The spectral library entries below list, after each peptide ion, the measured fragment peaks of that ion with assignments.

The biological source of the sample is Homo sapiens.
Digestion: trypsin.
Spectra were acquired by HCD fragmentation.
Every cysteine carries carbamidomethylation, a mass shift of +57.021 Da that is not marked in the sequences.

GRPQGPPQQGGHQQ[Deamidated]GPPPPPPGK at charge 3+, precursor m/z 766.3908
{110.072, 6} (Imm-H);
{129.102, 3} (y1-H2O);
{147.113, 3} (y1);
{197.104, 6} (b2-NH3);
{211.273, 11};
{214.130, 11} (b2);
{270.145, 6};
{301.187, 17} (y3);
{341.182, 9};
{367.198, 3};
{380.229, 10} (y4-H2O);
{398.240, 61} (y4);
{439.241, 3} (b4);
{495.292, 37} (y5);
{496.261, 3} (b5);
{504.247, 3};
{504.576, 31};
{531.254, 6};
{536.926, 49};
{559.945, 6};
{569.277, 18};
{585.299, 10};
{592.345, 21} (y6);
{599.299, 9} (b12 2+);
{599.791, 12};
{601.628, 6};
{601.962, 8};
{607.810, 8};
{608.310, 10};
{619.322, 3} (y12 2+);
{663.328, 15} (b13 2+);
{663.824, 17} (b13 2+ iso1);
{689.398, 11} (y7);
{719.340, 5} (b14-NH3 2+);
{727.849, 20} (b14 2+);
{747.354, 7} (b15-H2O 2+);
{747.848, 11} (b15-NH3 2+);
{755.864, 7};
{756.359, 100} (b15 2+);
{760.389, 3} (prec-H2O 3+);
{760.714, 13} (prec-NH3 3+);
{786.452, 9} (y8);
{795.878, 3} (b16-H2O 2+);
{796.373, 7} (b16-NH3 2+);
{804.885, 40} (b16 2+);
{839.416, 7};
{843.474, 17} (y9);
{844.402, 3} (b17-H2O 2+);
{844.903, 6} (b17-NH3 2+);
{853.412, 31} (b17 2+);
{887.945, 10};
{901.445, 3} (y18 2+);
{901.938, 31} (b18 2+);
{929.965, 5} (y19 2+);
{936.461, 7};
{941.953, 5} (b19-NH3 2+);
{946.484, 3} (b9);
{950.466, 18} (b19 2+);
{972.520, 7} (y10);
{1060.525, 8} (b11);
{1099.584, 3};
{1100.581, 7} (y11);
{1197.586, 8} (b12);
{1511.713, 5} (b15)
Confidence: 95%